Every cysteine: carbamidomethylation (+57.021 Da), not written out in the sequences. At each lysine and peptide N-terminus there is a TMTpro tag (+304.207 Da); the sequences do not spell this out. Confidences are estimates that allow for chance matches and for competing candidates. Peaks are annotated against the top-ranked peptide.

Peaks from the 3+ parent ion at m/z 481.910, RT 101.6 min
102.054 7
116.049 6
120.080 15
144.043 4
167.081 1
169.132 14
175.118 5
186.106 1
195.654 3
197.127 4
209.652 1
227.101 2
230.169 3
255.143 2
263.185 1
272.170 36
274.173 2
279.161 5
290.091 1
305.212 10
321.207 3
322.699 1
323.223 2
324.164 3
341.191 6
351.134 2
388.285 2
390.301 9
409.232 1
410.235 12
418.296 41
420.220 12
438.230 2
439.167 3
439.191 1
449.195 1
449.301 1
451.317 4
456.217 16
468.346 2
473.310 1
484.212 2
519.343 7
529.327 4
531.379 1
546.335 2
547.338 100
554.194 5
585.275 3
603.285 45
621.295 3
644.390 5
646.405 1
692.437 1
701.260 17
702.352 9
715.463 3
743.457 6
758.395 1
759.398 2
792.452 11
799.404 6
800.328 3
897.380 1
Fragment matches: 547.338 -> b2 | 603.285 -> y5-H3PO4 | 418.296 -> b1 | 272.170 -> y2 | 701.260 -> y5 | 456.217 -> y4-H3PO4 | 120.080 -> imm(F) | 169.132 -> internal PV-CO | 305.212 -> cleaved tag | 390.301 -> a1 | 702.352 -> y6-H3PO4 | 102.054 -> imm(E) | 519.343 -> a2 | 743.457 -> b4 | 799.404 -> y7-H3PO4 | 341.191 -> y3-H3PO4 | 175.118 -> y1 | 644.390 -> b3 | 554.194 -> y4 | 197.127 -> internal PV | 529.327 -> b2-H2O | 800.328 -> y6 | 439.167 -> y3 | 715.463 -> a4 | 255.143 -> y2-NH3 | 351.134 -> y5²⁺ | 227.101 -> internal EP | 449.195 -> y7²⁺ | 897.380 -> y7
First choice: LEPVFDS(ph)PR
Match probability: 99%
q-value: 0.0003 | Neutral mass: 1442.708 Da | Order not fixed by the main ion series: none

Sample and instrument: The sample: fraction: 6. Cleaved with trypsin. MS/MS fragmentation: HCD.